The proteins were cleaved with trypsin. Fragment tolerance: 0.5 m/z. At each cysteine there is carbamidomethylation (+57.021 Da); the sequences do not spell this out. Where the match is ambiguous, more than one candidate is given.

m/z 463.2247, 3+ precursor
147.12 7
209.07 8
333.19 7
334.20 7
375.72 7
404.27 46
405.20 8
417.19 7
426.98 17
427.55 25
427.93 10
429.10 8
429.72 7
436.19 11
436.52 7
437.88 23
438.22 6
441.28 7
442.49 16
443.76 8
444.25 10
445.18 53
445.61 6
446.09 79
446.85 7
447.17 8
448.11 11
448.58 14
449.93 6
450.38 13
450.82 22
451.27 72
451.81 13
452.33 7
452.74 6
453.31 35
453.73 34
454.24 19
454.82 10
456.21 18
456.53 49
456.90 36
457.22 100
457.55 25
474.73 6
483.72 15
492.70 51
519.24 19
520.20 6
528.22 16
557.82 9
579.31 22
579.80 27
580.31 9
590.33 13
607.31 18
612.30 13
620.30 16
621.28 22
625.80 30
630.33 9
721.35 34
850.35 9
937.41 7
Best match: HANKSETTDAWK
Confidence: 0.99
Next best: -
Mods: none | Elemental formula: C59H90N18O21 | Mass error: -0.4 ppm | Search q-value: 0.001 | Neutral mass: 1386.652 Da | Residues whose order the peaks leave open: N3-K4
Peaks accounted for: 147.12 is y1; 209.07 is b2; 333.19 is y2; 334.20 is b6^2; 375.72 is b7-H2O^2; 404.27 is y3; 405.20 is y3+i; 451.27 is b4; 457.22 is prec-H2O^3; 483.72 is b9-H2O^2; 492.70 is b9^2; 519.24 is y4; 528.22 is b10^2; 590.33 is y10^2; 612.30 is b11-H2O^2; 620.30 is y5; 621.28 is b11^2; 625.80 is y11^2; 721.35 is y6; 850.35 is y7; 937.41 is y8